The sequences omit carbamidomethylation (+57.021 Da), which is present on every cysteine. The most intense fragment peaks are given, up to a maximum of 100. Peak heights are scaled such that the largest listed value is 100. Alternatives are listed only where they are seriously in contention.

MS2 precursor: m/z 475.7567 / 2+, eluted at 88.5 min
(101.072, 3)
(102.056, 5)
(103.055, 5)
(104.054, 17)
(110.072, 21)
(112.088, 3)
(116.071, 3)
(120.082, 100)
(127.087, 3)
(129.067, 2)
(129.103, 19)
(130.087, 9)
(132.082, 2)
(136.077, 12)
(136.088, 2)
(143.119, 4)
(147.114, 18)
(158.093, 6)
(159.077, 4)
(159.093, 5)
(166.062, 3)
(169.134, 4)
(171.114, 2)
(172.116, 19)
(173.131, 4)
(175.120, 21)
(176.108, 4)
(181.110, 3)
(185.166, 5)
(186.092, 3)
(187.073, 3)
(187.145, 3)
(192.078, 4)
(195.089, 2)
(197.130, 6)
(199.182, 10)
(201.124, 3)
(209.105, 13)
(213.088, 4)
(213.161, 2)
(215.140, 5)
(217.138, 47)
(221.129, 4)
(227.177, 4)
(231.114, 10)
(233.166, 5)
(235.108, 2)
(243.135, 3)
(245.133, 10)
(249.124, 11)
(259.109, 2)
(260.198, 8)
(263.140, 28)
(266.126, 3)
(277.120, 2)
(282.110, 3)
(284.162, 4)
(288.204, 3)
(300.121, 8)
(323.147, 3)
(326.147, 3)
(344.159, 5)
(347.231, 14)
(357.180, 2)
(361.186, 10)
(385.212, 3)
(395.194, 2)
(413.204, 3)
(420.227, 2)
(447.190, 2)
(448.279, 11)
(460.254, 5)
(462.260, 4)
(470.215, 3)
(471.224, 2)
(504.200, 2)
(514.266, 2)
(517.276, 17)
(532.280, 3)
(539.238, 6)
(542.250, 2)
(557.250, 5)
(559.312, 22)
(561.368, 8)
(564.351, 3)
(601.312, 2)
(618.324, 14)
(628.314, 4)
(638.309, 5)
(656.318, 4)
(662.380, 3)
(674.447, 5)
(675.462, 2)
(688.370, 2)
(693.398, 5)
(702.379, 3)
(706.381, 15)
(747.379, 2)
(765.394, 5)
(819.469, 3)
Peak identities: 147.11 is y1 +K | 260.20 is y2 +L | 347.23 is y3 +S | 462.26 is y4 +D | 559.31 is y5 +P | 706.38 is y6 +F | 819.47 is y7 +L | 245.13 is b2 +ML | 129.10 is y1-H2O | 130.09 is y1-NH3 | 688.37 is y6-H2O | 217.14 is a2 | 282.11 is int. PDS-H2O | 300.12 is int. PDS | 413.20 is int. PDSL | 447.19 is int. FPDS | 104.05 is immonium M | 120.08 is immonium F
Rank 1: MLFPDSLK
Match confidence: secure, 99%
Lower-ranked matches: nothing close
Mods: none
Calculated mass: 949.4943 Da
Precursor error: +4.8 ppm
Cleavages seen: 7 of 7
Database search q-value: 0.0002
From protein: SED5-binding protein 3 (CAALFM_C203410WA, A0A1D8PGX7)
Position in protein: 762-769
Species: Candida albicans
Precursor neutral mass: 949.499 Da

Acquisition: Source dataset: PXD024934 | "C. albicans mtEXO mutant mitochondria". The material is from Candida albicans. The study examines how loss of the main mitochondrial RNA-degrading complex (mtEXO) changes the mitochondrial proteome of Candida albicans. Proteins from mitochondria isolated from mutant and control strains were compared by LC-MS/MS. Sample conditions: material: isolated mitochondria; extract: FASP trypsin digest. Peptides were produced with trypsin as the protease. How were the spectra acquired? On LTQ Orbitrap Elite, using HCD.